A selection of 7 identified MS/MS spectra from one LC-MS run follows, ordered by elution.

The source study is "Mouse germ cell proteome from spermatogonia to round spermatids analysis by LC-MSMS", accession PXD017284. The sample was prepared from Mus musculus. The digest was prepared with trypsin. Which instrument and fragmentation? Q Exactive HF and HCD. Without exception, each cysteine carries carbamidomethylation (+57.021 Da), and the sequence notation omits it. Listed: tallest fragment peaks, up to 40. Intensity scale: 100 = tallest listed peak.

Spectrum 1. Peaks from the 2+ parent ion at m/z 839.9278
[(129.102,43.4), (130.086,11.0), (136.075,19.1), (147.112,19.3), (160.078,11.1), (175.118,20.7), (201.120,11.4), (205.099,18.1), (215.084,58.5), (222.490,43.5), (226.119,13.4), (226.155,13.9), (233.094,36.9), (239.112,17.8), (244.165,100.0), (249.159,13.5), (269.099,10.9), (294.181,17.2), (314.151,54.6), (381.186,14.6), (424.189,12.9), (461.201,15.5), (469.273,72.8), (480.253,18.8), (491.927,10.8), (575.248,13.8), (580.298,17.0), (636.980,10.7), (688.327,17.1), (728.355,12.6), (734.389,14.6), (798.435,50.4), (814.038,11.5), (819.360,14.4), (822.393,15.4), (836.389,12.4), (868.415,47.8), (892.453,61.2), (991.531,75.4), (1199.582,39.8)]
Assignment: MTVENIVSAHQPQPK (almost certain, 99%)
Mods: none; Precursor error: -5.8 ppm; Bonds covered: 9 of 14; Termini: one end was not made by the enzyme; Stretches of unproven order: M1-T2, V3-E4, S8-A9, H10-Q11, P12-Q13
Peak labels: y_1-H2O at 129.102, y_1-NH3 at 130.086, y_1 at 147.112, internal TV at 201.120, a_2 at 205.099, b_2-H2O at 215.084, internal QP at 226.119, y_2-H2O at 226.155, b_2 at 233.094, y_2 at 244.165, b_3-H2O at 314.151, internal SAHQ at 424.189, b_4 at 461.201, y_4 at 469.273, b_5 at 575.248, y_5-NH3 at 580.298, b_6 at 688.327, y_6 at 734.389, y_8 at 892.453, y_9 at 991.531

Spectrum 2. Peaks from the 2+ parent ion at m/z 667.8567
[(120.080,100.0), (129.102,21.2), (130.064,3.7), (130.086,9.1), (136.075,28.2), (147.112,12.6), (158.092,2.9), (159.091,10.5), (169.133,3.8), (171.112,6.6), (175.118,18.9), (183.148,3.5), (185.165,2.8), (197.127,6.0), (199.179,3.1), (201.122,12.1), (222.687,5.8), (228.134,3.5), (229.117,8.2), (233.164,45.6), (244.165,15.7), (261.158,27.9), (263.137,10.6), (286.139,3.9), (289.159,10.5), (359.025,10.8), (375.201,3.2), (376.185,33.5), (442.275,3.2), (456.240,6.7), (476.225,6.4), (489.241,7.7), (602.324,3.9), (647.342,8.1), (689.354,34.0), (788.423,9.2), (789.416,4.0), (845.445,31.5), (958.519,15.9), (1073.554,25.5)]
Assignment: FLDLGVSIAENR via the M+1 peak (almost certain, 99%)
Mods: none; Bonds covered: 9 of 11; Stretches of unproven order: F1-L2, A9-E10
Peak labels: imm. F at 120.080, y_1-NH3 at 158.092, internal LG at 171.112, y_1 at 175.118, internal SI at 201.122, internal LD at 229.117, a_2 at 233.164, b_2 at 261.158, internal DLG at 286.139, y_2 at 289.159, b_3 at 376.185, y_4 at 489.241, y_5 at 602.324, y_6 at 689.354, y_7 at 788.423, y_8 at 845.445, y_9 at 958.519, y_10 at 1073.554

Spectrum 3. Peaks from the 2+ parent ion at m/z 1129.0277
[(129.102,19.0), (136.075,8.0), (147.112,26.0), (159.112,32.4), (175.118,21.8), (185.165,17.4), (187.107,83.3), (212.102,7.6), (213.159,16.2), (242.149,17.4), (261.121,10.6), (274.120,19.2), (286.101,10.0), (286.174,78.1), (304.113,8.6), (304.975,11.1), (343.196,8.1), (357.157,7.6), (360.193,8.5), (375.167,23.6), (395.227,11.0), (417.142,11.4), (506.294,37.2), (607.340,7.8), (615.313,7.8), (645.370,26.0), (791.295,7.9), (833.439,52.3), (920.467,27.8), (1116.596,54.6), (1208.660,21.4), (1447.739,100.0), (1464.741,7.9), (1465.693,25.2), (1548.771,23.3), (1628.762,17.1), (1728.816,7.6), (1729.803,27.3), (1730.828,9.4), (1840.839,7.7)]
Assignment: ESSMCLTPSFPVSPETPYVK via the M+1 peak (highly likely, 90%)
Mods: only the fixed ones; Bonds covered: 9 of 19; Stretches of unproven order: E1-S3, M4-L6, P8-F10, P11-V12, P14-E15, P17-V19
Peak labels: y_1-H2O at 129.102, imm. Y at 136.075, y_1 at 147.112, internal VS-CO at 159.112, internal VS at 187.107, internal PY at 261.121, internal CL at 274.120, b_3-H2O at 286.101, b_3 at 304.113, internal CLT-H2O at 357.157, internal PYV at 360.193, internal CLT at 375.167, b_4-H2O at 417.142, y_4 at 506.294, y_5 at 607.340, internal PSFPVS at 615.313, b_7-H2O at 791.295, y_7 at 833.439, y_8 at 920.467, y_10 at 1116.596, y_13 at 1447.739, y_14 at 1548.771

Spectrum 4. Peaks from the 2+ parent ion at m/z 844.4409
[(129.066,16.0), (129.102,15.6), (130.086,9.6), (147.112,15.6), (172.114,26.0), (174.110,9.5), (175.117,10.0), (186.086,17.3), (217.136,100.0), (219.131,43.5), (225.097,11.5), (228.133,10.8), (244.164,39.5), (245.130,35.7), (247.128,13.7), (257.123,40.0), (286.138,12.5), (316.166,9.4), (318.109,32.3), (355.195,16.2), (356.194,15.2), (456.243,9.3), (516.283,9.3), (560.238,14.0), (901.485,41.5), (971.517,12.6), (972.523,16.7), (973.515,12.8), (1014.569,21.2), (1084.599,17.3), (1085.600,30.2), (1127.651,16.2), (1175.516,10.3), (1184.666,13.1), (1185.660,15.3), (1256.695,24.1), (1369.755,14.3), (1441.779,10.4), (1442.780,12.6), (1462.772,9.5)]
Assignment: ADMIELLGPRPFAEK via the M+1 peak (highly likely, 90%)
Mods: none; Bonds covered: 6 of 14; Stretches of unproven order: A1-M3, G8-E14
Peak labels: y_1-H2O at 129.102, y_1-NH3 at 130.086, y_1 at 147.112, internal PFA at 316.166, b_3 at 318.109, b_5 at 560.238, y_8 at 901.485, y_9 at 1014.569, y_10 at 1127.651, y_11 at 1256.695

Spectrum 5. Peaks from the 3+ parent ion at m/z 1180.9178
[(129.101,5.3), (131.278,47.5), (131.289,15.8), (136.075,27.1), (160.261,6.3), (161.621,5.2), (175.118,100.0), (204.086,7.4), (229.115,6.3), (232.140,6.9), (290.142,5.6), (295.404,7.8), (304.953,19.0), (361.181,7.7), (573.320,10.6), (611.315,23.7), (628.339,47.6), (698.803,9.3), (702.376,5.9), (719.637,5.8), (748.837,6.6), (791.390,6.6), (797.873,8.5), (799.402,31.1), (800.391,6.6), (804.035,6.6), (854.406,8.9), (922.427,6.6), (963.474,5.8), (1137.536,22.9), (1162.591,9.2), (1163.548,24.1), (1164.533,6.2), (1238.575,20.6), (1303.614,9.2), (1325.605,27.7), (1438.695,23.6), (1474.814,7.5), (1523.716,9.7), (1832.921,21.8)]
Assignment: EEESAHTYALHQVVLPVLGYNVQYPENQVGR via the M+1 peak (highly likely, 90%)
Mods: none; Bonds covered: 7 of 30; Stretches of unproven order: E1-Q12, P16-L18, G19-Y24, P25-V29
Peak labels: imm. Y at 136.075, y_1 at 175.118, y_2 at 232.140, b_12++ at 698.803, b_14++ at 797.873, y_7 at 799.402, b_15++ at 854.406, y_13 at 1523.716, y_16 at 1832.921

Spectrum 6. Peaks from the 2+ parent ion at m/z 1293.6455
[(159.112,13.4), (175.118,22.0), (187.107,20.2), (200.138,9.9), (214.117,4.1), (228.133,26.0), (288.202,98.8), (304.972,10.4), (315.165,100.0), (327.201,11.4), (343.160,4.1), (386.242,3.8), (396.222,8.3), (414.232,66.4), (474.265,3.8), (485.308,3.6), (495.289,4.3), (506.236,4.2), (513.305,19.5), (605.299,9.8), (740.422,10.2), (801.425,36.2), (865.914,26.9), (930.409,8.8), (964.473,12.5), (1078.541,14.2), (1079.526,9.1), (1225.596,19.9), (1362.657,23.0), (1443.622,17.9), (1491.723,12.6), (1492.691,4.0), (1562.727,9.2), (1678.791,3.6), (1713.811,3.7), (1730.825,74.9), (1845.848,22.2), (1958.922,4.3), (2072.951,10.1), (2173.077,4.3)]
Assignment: SVQVVNLDPAAEHFNYPVMADIR via the M+1 peak (highly likely, 90%)
Mods: none; Bonds covered: 17 of 22; Stretches of unproven order: S1-V2, P9-A10, A11-E12, P17-V18, A20-D21
Peak labels: a_2 at 159.112, y_1 at 175.118, b_2 at 187.107, internal VQ-CO at 200.138, internal VN at 214.117, internal VQ at 228.133, y_2 at 288.202, b_3 at 315.165, internal VQV at 327.201, internal NLD at 343.160, b_4-H2O at 396.222, b_4 at 414.232, y_4 at 474.265, a_5 at 485.308, b_5-H2O at 495.289, internal PAAEH at 506.236, b_5 at 513.305, y_5 at 605.299, b_7 at 740.422, y_7 at 801.425, y_15++ at 865.914, y_8 at 964.473, y_9 at 1078.541, y_10 at 1225.596, y_11 at 1362.657, y_13 at 1562.727, y_15-NH3 at 1713.811, y_15 at 1730.825, y_16 at 1845.848, y_17 at 1958.922, y_18 at 2072.951

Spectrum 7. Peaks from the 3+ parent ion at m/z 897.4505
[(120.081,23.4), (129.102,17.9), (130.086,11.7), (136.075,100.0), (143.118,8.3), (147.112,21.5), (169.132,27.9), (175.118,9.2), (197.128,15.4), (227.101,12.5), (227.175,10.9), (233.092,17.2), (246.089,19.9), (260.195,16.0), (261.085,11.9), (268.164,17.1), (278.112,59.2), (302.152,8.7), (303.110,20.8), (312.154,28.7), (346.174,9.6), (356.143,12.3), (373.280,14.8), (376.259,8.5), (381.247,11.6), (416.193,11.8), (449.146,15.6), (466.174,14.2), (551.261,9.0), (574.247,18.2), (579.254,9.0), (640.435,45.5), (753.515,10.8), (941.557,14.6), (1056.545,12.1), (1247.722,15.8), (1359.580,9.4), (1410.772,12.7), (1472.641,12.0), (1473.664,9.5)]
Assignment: YNMGLPVDFDQYN[Deamidated]ELHLPAVILK (highly likely, 85%); else something else (less likely, 15%)
Mods: deamidation on N13; Precursor error: -6.1 ppm; Bonds covered: 10 of 22; Stretches of unproven order: Y1-N2, M3-G4, P6-Q11, N13-H16, P18-V20
Peak labels: imm. F at 120.081, y_1-H2O at 129.102, y_1-NH3 at 130.086, imm. Y at 136.075, y_1 at 147.112, internal PV-CO at 169.132, internal PV at 197.128, internal IL at 227.175, internal NM at 246.089, y_2 at 260.195, b_2-NH3 at 261.085, internal GLP at 268.164, b_2 at 278.112, internal MGL at 302.152, internal NMG at 303.110, internal PVD at 312.154, y_3 at 373.280, internal LPAV at 381.247, internal NMGL at 416.193, b_4-NH3 at 449.146, b_4 at 466.174, a_5 at 551.261, internal PVDFD at 574.247, b_5 at 579.254, y_6 at 640.435, y_7 at 753.515, y_18++ at 1056.545, y_11 at 1247.722, y_12 at 1410.772